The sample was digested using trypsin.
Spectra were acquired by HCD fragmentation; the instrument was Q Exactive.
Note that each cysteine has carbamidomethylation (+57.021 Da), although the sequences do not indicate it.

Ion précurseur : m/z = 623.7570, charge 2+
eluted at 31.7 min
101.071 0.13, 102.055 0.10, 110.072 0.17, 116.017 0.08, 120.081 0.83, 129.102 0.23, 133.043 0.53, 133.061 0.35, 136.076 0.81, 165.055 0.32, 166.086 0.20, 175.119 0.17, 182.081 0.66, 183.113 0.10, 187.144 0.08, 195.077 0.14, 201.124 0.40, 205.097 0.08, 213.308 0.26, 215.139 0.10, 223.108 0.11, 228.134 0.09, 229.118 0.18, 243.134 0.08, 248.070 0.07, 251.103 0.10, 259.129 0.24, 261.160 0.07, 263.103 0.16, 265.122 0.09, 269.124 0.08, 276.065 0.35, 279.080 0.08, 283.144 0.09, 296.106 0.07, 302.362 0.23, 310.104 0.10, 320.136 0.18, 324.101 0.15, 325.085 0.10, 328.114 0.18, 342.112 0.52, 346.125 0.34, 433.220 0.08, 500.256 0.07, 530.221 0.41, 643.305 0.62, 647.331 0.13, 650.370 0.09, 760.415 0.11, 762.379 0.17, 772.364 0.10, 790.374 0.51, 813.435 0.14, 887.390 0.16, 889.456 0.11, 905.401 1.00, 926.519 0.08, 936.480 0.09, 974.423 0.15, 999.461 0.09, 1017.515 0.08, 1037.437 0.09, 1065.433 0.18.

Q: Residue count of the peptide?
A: A total of 9 residues.

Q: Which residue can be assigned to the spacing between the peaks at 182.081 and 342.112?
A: Peak-to-peak difference 160.031; matches cysteine (C) with carbamidomethylation, residue mass 160.031.

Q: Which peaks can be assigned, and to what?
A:
| m/z | ion |
|---|---|
| 102.055 | a1 |
| 120.081 | imm(F) |
| 133.043 | imm(C(cam)) |
| 136.076 | imm(Y) |
| 182.081 | y1 |
| 201.124 | DL-CO internal |
| 229.118 | DL internal |
| 248.070 | DC-CO internal |
| 261.160 | LF internal |
| 263.103 | FD internal |
| 269.124 | b2-NH3 |
| 276.065 | DC internal |
| 324.101 | y2-H2O |
| 342.112 | y2 |
| 530.221 | b4 |
| 643.305 | b5 |
| 762.379 | a6 |
| 772.364 | b6-H2O |
| 790.374 | b6 |
| 887.390 | b7-H2O |
| 905.401 | b7 |
| 1037.437 | a8 |
| 1065.433 | b8 |

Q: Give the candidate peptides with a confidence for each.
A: EREDLFDCY (prob. 99%)

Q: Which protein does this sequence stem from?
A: NADH-quinone oxidoreductase subunit D (nuoD, Q5ZRU1), residues 133 to 141.